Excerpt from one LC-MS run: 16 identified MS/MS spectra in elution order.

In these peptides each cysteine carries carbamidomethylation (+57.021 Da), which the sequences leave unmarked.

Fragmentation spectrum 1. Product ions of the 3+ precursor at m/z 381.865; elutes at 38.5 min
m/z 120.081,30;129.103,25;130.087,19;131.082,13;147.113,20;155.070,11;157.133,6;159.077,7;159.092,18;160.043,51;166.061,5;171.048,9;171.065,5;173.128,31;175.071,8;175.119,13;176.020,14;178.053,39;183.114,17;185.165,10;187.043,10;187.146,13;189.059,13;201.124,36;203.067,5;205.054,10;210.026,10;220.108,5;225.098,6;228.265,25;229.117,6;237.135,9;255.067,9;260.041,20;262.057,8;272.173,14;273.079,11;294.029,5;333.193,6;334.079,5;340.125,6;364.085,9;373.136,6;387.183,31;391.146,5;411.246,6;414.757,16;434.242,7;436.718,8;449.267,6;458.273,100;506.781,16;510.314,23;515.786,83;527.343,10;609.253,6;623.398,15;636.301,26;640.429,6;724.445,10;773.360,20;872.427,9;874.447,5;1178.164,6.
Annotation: 147.113 -> y1; 333.193 -> y2; 434.242 -> y3; 636.301 -> y5; 773.360 -> y6; 387.183 -> y6^2+; 872.427 -> y7; 436.718 -> y7^2+; 159.077 -> b2; 129.103 -> y1-18; 130.087 -> y1-17; 131.082 -> a2; 159.092 -> immonium W
Candidate: ASLVHSDTWK
Posterior probability: 99%
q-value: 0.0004 | Precursor neutral mass: 1142.573 Da

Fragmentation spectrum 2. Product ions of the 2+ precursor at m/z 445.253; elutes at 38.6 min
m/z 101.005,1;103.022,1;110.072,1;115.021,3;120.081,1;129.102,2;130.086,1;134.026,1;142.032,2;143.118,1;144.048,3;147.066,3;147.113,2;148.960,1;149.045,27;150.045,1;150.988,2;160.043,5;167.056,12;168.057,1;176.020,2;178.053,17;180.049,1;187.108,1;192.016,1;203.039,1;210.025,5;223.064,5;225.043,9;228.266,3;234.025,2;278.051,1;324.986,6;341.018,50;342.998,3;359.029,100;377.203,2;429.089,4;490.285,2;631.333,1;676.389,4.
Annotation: 147.113 -> y1; 377.203 -> y3; 490.285 -> y4; 676.389 -> y6; 129.102 -> y1-18; 130.086 -> y1-17
Candidate: GGVSVITEK
Posterior probability: 90%
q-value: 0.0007 | Precursor neutral mass: 888.491 Da

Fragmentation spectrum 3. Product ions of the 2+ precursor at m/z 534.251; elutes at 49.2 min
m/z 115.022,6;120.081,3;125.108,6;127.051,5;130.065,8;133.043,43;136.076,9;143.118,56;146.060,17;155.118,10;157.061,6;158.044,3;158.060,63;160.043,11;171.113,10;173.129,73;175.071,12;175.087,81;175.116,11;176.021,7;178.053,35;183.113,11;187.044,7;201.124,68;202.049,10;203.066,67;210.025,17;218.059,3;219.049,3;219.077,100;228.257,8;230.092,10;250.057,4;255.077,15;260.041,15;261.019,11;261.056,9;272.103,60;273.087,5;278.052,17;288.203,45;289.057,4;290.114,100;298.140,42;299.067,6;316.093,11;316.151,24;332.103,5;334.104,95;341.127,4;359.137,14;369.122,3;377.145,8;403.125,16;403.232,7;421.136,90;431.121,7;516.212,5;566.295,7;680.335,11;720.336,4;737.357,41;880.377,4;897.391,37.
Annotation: 175.116 -> y1; 288.203 -> y2; 403.232 -> y3; 566.295 -> y4; 680.335 -> y5; 737.357 -> y6; 897.391 -> y7; 171.113 -> b2; 720.336 -> y6-17; 143.118 -> a2; 133.043 -> immonium C(cam); 136.076 -> immonium Y
Candidate: GLCGNYDLR
Posterior probability: 99%
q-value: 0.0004 | Precursor neutral mass: 1066.487 Da

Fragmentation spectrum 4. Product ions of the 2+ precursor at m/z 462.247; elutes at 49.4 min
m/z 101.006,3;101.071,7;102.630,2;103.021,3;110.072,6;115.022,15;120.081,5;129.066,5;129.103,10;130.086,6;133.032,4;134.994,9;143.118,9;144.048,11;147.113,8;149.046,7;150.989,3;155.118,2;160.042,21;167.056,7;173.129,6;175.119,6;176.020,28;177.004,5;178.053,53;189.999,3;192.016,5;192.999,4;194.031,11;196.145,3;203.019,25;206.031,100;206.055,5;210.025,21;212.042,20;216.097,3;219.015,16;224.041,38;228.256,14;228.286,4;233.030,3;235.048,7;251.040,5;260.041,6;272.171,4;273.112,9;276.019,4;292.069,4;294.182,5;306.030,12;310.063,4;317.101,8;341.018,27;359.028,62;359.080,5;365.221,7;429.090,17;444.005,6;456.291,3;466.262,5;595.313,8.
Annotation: 147.113 -> y1; 294.182 -> y2; 365.221 -> y3; 466.262 -> y4; 595.313 -> y5; 129.066 -> b2; 216.097 -> b3; 129.103 -> y1-18; 130.086 -> y1-17; 101.071 -> a2; 120.081 -> immonium F
Candidate: AGSLETAFK
Posterior probability: 90%
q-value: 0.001 | Protein: Lamin Dm0 (DBV15_03558, A0A4S2KV68) | Precursor neutral mass: 922.479 Da

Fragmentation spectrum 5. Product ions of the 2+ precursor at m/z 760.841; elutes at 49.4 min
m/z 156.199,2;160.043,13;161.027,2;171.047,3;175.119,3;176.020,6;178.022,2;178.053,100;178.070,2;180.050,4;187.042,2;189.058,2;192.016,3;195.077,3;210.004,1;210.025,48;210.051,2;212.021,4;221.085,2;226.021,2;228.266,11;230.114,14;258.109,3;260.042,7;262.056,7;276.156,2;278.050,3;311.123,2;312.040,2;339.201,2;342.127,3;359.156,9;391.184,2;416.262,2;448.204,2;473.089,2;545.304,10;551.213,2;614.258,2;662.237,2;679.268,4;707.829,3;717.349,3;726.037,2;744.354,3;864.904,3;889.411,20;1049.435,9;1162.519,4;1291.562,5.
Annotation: 276.156 -> y2; 391.184 -> y3; 551.213 -> y4; 679.268 -> y5; 889.411 -> y7; 1049.435 -> y8; 1162.519 -> y9; 1291.562 -> y10; 230.114 -> b2; 359.156 -> b3; 662.237 -> y5-17; 342.127 -> b3-17; 614.258 -> b5-18; 339.201 -> int(PLQ)
Candidate: TQELCPLQCDEK
Posterior probability: 99%
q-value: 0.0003 | Precursor neutral mass: 1519.667 Da

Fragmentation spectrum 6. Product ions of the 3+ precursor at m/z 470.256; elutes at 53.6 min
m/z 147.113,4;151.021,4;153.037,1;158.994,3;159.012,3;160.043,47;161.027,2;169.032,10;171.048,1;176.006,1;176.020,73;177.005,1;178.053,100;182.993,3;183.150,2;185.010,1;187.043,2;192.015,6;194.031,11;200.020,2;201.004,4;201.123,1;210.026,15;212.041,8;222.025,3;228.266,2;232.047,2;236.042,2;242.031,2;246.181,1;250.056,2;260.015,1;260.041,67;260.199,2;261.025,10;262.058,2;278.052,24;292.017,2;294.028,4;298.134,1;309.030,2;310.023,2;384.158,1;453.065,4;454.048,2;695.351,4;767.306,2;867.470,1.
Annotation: 147.113 -> y1; 260.199 -> y2; 298.134 -> b5^2+; 767.306 -> b7; 384.158 -> b7^2+
Candidate: RHGEDGDLGLVLK
Posterior probability: 90%
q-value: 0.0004 | Precursor neutral mass: 1407.746 Da

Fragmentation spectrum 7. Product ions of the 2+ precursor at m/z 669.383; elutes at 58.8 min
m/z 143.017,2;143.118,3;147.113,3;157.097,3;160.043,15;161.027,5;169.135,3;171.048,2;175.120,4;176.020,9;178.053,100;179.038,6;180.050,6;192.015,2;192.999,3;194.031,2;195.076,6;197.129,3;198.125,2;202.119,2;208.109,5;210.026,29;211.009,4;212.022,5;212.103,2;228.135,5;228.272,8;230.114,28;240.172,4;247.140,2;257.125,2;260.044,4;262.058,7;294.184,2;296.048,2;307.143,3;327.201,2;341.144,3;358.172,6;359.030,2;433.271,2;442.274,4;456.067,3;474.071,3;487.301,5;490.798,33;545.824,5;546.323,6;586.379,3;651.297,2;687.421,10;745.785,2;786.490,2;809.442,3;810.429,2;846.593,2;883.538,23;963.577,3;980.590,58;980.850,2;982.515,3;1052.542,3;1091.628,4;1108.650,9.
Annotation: 175.120 -> y1; 487.301 -> y4; 687.421 -> y6; 786.490 -> y7; 883.538 -> y8; 442.274 -> y8^2+; 980.590 -> y9; 490.798 -> y9^2+; 1108.650 -> y10; 230.114 -> b2; 358.172 -> b3; 433.271 -> y8-18^2+; 963.577 -> y9-17; 1091.628 -> y10-17; 545.824 -> y10-18^2+; 546.323 -> y10-17^2+; 212.103 -> b2-18; 341.144 -> b3-17; 202.119 -> a2; 169.135 -> int(PV-28); 197.129 -> int(PV); 257.125 -> int(QQ); 294.184 -> int(PPV)
Candidate: TQQPPVTVAQIR
Posterior probability: 99%
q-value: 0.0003 | Precursor neutral mass: 1336.751 Da

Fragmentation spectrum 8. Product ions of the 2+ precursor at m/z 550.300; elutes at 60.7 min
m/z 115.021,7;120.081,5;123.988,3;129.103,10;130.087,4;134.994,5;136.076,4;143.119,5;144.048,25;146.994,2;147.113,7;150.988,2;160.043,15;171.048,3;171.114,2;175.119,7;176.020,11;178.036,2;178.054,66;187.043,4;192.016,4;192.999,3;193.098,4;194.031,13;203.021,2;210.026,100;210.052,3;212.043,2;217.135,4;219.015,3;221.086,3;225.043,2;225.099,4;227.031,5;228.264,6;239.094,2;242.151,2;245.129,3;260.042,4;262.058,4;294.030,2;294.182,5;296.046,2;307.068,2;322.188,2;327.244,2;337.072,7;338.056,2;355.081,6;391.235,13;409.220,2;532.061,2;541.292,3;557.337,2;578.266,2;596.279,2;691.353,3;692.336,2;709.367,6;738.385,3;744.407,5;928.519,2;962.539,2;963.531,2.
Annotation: 147.113 -> y1; 294.182 -> y2; 391.235 -> y3; 962.539 -> y9; 225.099 -> b2; 596.279 -> b6; 709.367 -> b7; 129.103 -> y1-18; 130.087 -> y1-17; 578.266 -> b6-18; 691.353 -> b7-18; 692.336 -> b7-17; 541.292 -> p-18^2+; 120.081 -> immonium F
Candidate: HSGNSLLPFK
Posterior probability: 90%
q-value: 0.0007 | Precursor neutral mass: 1098.585 Da

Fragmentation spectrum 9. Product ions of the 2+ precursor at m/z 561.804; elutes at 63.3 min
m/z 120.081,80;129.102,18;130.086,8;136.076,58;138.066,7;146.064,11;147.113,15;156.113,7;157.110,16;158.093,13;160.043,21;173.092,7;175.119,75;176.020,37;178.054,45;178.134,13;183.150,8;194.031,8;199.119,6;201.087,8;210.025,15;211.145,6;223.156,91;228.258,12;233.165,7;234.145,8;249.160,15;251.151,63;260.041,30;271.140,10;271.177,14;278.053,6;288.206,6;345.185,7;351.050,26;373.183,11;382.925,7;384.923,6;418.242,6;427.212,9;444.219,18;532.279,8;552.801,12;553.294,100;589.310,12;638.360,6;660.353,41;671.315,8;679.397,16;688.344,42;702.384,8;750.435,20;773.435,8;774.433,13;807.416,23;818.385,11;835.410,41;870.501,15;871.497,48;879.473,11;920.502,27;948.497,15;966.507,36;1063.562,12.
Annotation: 175.119 -> y1; 288.206 -> y2; 679.397 -> y5; 750.435 -> y6; 879.473 -> y7; 966.507 -> y8; 373.183 -> b3; 444.219 -> b4; 271.140 -> b5^2+; 688.344 -> b6; 835.410 -> b7; 948.497 -> b8; 157.110 -> y1-18; 158.093 -> y1-17; 271.177 -> y2-17; 418.242 -> y3-17; 671.315 -> b6-17; 818.385 -> b7-17; 345.185 -> a3; 660.353 -> a6; 807.416 -> a7; 920.502 -> a8; 552.801 -> p-18^2+; 553.294 -> p-17^2+; 173.092 -> int(EA-28); 201.087 -> int(EA); 120.081 -> immonium F
Candidate: RSEAPFFIR
Posterior probability: 90%
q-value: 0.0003 | Protein: Replicase polyprotein 1a (DBV15_04073, A0A4S2KG74) | Precursor neutral mass: 1121.593 Da

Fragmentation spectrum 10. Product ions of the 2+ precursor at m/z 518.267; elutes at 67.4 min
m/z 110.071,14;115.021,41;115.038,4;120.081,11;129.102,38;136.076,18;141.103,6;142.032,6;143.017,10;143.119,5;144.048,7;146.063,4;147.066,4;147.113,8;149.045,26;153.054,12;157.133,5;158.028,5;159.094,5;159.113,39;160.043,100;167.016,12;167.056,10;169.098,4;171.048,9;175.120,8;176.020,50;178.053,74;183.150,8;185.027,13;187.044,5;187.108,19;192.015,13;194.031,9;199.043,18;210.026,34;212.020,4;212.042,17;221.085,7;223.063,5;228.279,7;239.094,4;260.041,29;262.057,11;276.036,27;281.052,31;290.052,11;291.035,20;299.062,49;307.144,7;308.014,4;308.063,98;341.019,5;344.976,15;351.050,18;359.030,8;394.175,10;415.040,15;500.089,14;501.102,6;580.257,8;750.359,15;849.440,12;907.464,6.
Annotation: 147.113 -> y1; 307.144 -> y2; 394.175 -> y3; 580.257 -> y4; 750.359 -> y6; 849.440 -> y7; 187.108 -> b2; 129.102 -> y1-18; 169.098 -> b2-18; 159.113 -> a2; 159.094 -> immonium W
Candidate: SVVGIWSCK
Posterior probability: 90%
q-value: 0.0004 | Protein: 60S ribosomal protein L37a (LOC112461081, A0A6J1QLL4) | Precursor neutral mass: 1034.519 Da

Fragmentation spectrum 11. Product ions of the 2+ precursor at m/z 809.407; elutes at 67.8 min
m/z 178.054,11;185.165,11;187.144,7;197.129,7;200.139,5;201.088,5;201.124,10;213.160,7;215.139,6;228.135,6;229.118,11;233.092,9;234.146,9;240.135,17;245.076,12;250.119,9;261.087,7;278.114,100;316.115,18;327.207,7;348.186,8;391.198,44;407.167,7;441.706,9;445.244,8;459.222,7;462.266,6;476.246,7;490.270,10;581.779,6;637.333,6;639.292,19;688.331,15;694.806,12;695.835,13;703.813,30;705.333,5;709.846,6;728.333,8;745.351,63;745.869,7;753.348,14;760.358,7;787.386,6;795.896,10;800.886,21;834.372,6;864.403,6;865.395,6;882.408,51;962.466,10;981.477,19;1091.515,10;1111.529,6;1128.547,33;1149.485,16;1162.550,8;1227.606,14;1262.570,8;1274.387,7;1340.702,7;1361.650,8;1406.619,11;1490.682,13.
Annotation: 234.146 -> y2; 348.186 -> y3; 476.246 -> y4; 688.331 -> y6; 745.351 -> y7; 882.408 -> y8; 441.706 -> y8^2+; 981.477 -> y9; 1128.547 -> y10; 1227.606 -> y11; 1340.702 -> y12; 278.114 -> b2; 391.198 -> b3; 490.270 -> b4; 637.333 -> b5; 459.222 -> y4-17; 728.333 -> y7-17; 864.403 -> y8-18; 865.395 -> y8-17; 1111.529 -> y10-17; 261.087 -> b2-17; 250.119 -> a2; 800.886 -> p-17^2+; 185.165 -> int(LV-28); 200.139 -> int(NL-28); 213.160 -> int(LV); 228.135 -> int(NL); 407.167 -> int(HGPD)
Candidate: YNLVFVHGPDQNSK
Posterior probability: 99%
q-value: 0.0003 | Precursor neutral mass: 1616.799 Da

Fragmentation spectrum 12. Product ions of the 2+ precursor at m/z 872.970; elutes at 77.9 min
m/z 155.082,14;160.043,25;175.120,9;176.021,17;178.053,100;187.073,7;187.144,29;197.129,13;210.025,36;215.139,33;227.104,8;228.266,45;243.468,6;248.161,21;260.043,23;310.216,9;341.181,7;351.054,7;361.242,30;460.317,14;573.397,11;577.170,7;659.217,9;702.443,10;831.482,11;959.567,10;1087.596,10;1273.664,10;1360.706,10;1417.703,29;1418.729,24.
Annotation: 248.161 -> y2; 361.242 -> y3; 460.317 -> y4; 573.397 -> y5; 702.443 -> y6; 831.482 -> y7; 1087.596 -> y9; 1273.664 -> y11; 1360.706 -> y12; 1417.703 -> y13; 215.139 -> b2; 197.129 -> b2-18; 310.216 -> b3-18; 187.144 -> a2; 187.073 -> int(GE)
Candidate: LTIGSGEQQEELVLTK
Posterior probability: 99%
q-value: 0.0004 | Precursor neutral mass: 1743.925 Da

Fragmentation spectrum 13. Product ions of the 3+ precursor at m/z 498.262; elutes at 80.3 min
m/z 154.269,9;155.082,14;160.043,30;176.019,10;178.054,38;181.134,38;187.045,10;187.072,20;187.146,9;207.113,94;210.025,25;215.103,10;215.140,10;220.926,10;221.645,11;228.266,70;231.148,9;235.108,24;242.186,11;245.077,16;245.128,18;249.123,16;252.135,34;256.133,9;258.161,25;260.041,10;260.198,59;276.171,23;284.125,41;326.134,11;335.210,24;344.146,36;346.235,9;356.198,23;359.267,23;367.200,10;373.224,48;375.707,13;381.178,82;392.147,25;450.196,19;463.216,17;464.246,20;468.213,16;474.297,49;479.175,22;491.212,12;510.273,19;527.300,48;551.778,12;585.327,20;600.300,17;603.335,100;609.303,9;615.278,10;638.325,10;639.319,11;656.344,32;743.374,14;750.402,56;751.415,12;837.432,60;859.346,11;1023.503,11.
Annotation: 260.198 -> y2; 359.267 -> y3; 474.297 -> y4; 603.335 -> y5; 750.402 -> y6; 375.707 -> y6^2+; 837.432 -> y7; 1023.503 -> y9; 609.303 -> y11^2+; 276.171 -> b2; 373.224 -> b3; 527.300 -> b5; 656.344 -> b6; 743.374 -> b7; 242.186 -> y2-18; 585.327 -> y5-18; 551.778 -> y10-18^2+; 600.300 -> y11-18^2+; 258.161 -> b2-18; 356.198 -> b3-17; 510.273 -> b5-17; 638.325 -> b6-18; 639.319 -> b6-17; 155.082 -> int(PG); 187.072 -> int(GE); 207.113 -> int(SF-28); 215.103 -> int(DV); 235.108 -> int(SF); 245.077 -> int(ED); 245.128 -> int(FP); 252.135 -> int(PPG); 284.125 -> int(PGE); 326.134 -> int(EDV-18); 344.146 -> int(EDV); 381.178 -> int(PPGE); 392.147 -> int(FED); 468.213 -> int(PPGES); 479.175 -> int(SFED); 491.212 -> int(FEDV); 615.278 -> int(PPGESF)
Candidate: KFPPGESFEDVLK
Posterior probability: 99%
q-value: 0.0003 | Protein: Calponin (DBV15_01745, A0A4V3SAY4) | Precursor neutral mass: 1491.764 Da

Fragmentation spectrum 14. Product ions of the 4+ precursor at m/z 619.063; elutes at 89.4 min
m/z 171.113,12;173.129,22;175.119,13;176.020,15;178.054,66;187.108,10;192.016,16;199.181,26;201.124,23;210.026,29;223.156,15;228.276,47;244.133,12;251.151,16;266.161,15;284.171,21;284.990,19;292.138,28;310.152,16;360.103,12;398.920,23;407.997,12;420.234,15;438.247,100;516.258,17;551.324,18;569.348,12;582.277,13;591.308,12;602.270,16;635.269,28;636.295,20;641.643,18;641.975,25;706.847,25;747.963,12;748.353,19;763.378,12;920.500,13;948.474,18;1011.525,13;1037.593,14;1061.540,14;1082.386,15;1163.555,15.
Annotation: 284.171 -> y2; 438.247 -> y4; 551.324 -> y5; 516.258 -> y9^2+; 706.847 -> y12^2+; 763.378 -> y13^2+; 244.133 -> b2; 635.269 -> b5; 748.353 -> b6; 948.474 -> b8; 1061.540 -> b9; 641.643 -> b16^3+; 266.161 -> y2-18; 420.234 -> y4-18; 360.103 -> int(DDE); 641.975 -> b16^3+ 13C
Candidate: KDDEFLSLLHIMHNNDIPGHK
Posterior probability: 90%
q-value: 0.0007 | Precursor neutral mass: 2472.223 Da

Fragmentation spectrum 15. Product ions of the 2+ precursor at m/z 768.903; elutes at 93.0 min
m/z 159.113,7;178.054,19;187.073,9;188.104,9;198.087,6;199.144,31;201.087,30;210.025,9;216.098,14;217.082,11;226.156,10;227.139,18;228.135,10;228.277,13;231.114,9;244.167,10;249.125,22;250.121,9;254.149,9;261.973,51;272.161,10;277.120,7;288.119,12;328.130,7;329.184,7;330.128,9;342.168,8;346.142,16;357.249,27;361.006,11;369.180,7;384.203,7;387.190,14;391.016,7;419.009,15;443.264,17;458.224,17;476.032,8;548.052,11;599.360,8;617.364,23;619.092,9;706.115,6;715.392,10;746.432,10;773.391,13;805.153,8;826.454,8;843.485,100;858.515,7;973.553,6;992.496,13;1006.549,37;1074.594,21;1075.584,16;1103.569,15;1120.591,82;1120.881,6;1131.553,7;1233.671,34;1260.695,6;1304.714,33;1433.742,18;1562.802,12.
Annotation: 357.249 -> y3; 617.364 -> y5; 858.515 -> y7; 973.553 -> y8; 1074.594 -> y9; 1260.695 -> y11; 277.120 -> b2; 346.142 -> b3-18; 249.125 -> a2
Candidate: EFSVTDIQPYPLK
Posterior probability: 85%
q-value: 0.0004 | Precursor neutral mass: 1535.791 Da

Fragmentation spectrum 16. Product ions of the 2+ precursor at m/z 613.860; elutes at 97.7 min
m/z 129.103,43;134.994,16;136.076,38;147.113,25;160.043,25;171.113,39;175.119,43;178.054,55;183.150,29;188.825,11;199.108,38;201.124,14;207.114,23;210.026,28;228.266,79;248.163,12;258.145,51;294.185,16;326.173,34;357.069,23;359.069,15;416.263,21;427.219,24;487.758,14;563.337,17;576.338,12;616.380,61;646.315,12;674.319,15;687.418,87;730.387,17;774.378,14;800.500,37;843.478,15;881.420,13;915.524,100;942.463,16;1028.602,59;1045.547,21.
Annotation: 175.119 -> y1; 416.263 -> y4; 616.380 -> y6; 687.418 -> y7; 800.500 -> y8; 915.524 -> y9; 563.337 -> y11^2+; 199.108 -> b2; 427.219 -> b4; 294.185 -> b3-18; 171.113 -> a2; 201.124 -> int(SL); 258.145 -> int(SLG); 326.173 -> int(PLD)
Candidate: TPLDLASLGLAR
Posterior probability: 99%
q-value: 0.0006 | Precursor neutral mass: 1225.705 Da

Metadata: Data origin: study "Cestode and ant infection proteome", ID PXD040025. The sample was obtained from Temnothorax nylanderi. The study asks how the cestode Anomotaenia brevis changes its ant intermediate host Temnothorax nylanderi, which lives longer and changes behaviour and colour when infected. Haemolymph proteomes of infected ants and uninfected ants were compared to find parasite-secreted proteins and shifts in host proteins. The proteins had been digested by trypsin. The instrument in this experiment was Q Exactive HF; ions were fragmented by HCD.